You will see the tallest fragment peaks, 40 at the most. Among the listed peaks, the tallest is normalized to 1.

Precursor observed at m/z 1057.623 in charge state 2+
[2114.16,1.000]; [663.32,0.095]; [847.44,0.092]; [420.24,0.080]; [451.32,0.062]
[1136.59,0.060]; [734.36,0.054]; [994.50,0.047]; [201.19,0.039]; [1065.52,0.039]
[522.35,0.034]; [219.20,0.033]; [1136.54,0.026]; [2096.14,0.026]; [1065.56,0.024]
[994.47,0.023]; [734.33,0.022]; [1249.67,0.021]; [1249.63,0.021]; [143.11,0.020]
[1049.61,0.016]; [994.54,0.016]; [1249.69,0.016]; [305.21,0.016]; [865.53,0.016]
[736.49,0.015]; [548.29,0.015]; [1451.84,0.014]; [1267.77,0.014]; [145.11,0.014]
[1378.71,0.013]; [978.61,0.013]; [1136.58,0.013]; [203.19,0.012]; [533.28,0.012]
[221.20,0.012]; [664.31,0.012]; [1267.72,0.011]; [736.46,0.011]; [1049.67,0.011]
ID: (itraq8)-DQDAIFAAIETIAK(itraq8)
Confidence: 99%
Mods: an iTRAQ 8-plex tag on the N-terminus and an iTRAQ 8-plex tag on K14; Matched intensity: 33%; Bonds covered: 12 of 13; Precursor neutral mass: 2113.231 Da; Stretches of unproven order: T11-I12
Interpreted peaks: [(305.21, "intact tag"), (420.24, "b1"), (451.32, "y1"), (522.35, "y2"), (548.29, "b2"), (663.32, "b3"), (734.36, "b4"), (736.49, "y4"), (847.44, "b5"), (865.53, "y5"), (978.61, "y6"), (994.50, "b6"), (1049.67, "y7"), (1065.56, "b7"), (1136.59, "b8"), (1249.67, "b9"), (1267.77, "y9"), (1378.71, "b10"), (1451.84, "y11")]

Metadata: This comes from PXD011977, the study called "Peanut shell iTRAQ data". Source species: Arachis hypogaea. Recorded for this sample: run type: fraction series; material: shell; extract: high-pH reversed-phase peptide fraction; itraq channels: mixed treatment conditions. Digest: trypsin. Source instrument: TripleTOF 5600.